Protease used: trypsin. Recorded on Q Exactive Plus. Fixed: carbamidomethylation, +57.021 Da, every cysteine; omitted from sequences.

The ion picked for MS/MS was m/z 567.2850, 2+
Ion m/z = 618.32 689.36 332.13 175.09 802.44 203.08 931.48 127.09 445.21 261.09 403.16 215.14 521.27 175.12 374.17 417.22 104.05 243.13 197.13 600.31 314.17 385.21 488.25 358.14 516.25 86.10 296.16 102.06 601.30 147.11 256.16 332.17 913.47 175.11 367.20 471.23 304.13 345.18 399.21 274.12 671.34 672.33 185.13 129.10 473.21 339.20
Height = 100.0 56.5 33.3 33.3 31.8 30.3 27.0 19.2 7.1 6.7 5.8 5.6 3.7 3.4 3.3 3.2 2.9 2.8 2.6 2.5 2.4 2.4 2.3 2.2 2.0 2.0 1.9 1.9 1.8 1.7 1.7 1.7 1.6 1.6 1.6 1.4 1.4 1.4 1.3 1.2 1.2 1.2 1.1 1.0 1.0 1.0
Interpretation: AMEIAPSTASR [99%]
Modifications: none; Formula: C46H80N14O17S; Theoretical neutral mass: 1132.5547 Da; Mass error: +0.7 ppm; Explained intensity: 89%; Backbone bonds with an ion: 6 of 10; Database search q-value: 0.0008; Stretches of unproven order: A1-M2, S7-S10
Fragment annotation: y1+ = 175.12, y5+ = 521.27, y6+ = 618.32, y7+ = 689.36, y7++ = 345.18, y8+ = 802.44, y9+ = 931.48, b2+ = 203.08, b3+ = 332.13, b4+ = 445.21, b5+ = 516.25, y6-H2O+ = 600.31, y6-NH3+ = 601.30, y7-H2O+ = 671.34, y7-NH3+ = 672.33, y9-H2O+ = 913.47, a2+ = 175.09, a3+ = 304.13, a4+ = 417.22, a5+ = 488.25, IA internal = 185.13, EI-CO internal = 215.14, EI internal = 243.13, ME internal = 261.09, EIA-H2O internal = 296.16, EIA internal = 314.17, MEI internal = 374.17, imm L/I = 86.10, imm E = 102.06, imm M = 104.05